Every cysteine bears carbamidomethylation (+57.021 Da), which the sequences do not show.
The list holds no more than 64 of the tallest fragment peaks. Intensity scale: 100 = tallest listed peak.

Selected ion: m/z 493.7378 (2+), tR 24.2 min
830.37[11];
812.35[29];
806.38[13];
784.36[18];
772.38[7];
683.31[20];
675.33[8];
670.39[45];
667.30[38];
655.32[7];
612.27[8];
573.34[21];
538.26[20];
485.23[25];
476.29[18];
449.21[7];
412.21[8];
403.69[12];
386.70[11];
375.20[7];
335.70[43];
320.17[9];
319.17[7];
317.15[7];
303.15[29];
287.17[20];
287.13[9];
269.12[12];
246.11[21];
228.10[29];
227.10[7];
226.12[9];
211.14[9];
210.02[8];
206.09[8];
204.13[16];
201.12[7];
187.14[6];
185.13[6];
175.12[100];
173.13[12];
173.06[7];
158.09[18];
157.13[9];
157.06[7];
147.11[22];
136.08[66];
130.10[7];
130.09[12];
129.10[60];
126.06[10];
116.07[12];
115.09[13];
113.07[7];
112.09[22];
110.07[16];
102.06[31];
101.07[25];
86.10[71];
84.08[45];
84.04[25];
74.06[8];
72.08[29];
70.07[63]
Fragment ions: 175.12: y1 | 136.08: imm. Y | 667.30: y5 | 102.06: imm. E | 303.15: b2-NH3 | 812.35: b6 | 485.23: precursor-NH3++ | 84.04: imm. E-H2O | 112.09: imm. R-NH3 | 538.26: y4 | 683.31: b5 | 158.09: y1-NH3 | 784.36: a6 | 806.38: y6-NH3 | 403.69: y6-NH3++ | 287.13: y2-NH3 | 320.17: b2 | 412.21: y6++ | 612.27: b4 | 449.21: b3 | 375.20: y3 | 655.32: a5
What it could be:
#1 YREYAER, probability 99%
Elemental formula: C43H63N13O14; Error: -0.7 ppm; Bonds covered: 6 of 6; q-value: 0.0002; From protein: Pre-mRNA 3'-end-processing factor FIP1 (Fip1l1, Q9D824); Location: 494-500; Organism: Mus musculus; Order taken from the database: none

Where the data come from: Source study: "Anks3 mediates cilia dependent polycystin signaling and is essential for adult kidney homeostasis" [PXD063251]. The sample under study is from Mus musculus. Sample details: strain: Pkd1 flox/flox; Pax8rtTA; TetOCre; material: primary kidney cell culture; extract: anti-Anks3 immunoprecipitate, 75 kDa gel band. Peptides were produced with trypsin as the protease. Source instrument: Q Exactive Plus.